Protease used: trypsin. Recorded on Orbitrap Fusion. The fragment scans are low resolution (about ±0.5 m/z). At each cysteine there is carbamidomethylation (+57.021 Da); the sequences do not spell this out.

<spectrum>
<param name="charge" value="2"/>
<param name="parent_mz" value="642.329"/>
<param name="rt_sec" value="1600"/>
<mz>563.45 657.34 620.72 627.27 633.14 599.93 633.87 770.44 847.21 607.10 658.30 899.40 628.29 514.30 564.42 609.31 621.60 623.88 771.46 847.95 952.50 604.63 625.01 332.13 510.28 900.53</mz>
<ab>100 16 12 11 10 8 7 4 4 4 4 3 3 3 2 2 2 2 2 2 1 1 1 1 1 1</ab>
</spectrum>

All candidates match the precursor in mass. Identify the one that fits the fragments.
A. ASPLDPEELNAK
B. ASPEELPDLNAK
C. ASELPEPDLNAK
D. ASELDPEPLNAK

B, ASPEELPDLNAK. Match counts for b and y ions: 5 for A, 9 for B, 6 for C and 4 for D.

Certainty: 0.99
Ion assignments: y3+ = 332.13; b5+ = 514.30; y10++ = 563.45; b6-H2O+ = 609.31; b6+ = 627.27; b6+ isotope = 628.29; precursor-H2O++ = 633.14; y6+ = 657.34; y6+ isotope = 658.30; y7+ = 770.44; y7+ isotope = 771.46; y8+ = 899.40; y8+ isotope = 900.53; b9+ = 952.50